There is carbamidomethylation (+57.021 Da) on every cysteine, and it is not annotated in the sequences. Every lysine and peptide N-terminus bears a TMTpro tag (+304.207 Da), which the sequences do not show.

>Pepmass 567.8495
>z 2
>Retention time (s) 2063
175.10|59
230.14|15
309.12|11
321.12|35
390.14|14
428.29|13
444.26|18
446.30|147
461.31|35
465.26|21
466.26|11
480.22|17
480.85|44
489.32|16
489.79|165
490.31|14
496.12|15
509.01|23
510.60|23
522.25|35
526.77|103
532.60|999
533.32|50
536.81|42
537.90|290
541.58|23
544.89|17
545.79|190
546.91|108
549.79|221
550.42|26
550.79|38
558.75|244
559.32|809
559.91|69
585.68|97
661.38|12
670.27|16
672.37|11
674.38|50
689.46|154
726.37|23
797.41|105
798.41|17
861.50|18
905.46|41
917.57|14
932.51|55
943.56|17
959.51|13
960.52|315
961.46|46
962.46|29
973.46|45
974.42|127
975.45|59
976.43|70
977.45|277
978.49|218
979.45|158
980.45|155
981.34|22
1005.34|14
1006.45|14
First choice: RDLSALR, 0.30; RVETAVR, 0.30
The evidence is split between these peptides.
Observed mass: 1133.684 Da
Fragment annotation (first sequence): y5 at 559.32, b6 at 960.52, p-H2O++ at 558.75, b3 at 689.46, y4 at 446.30, y1 at 175.10, a6 at 932.51, y6 at 674.38, b6 M+1 at 961.46, b1 at 461.31

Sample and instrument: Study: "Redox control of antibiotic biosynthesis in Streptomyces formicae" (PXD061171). Source organism: Streptomyces formicae. The sample: material: whole-cell biomass; medium: SFM agar; time: 5 days growth. Proteolytic enzyme: trypsin. For these measurements the instrument was Orbitrap Eclipse and fragmentation was done by CID. Fragment m/z values are accurate only to about 0.5.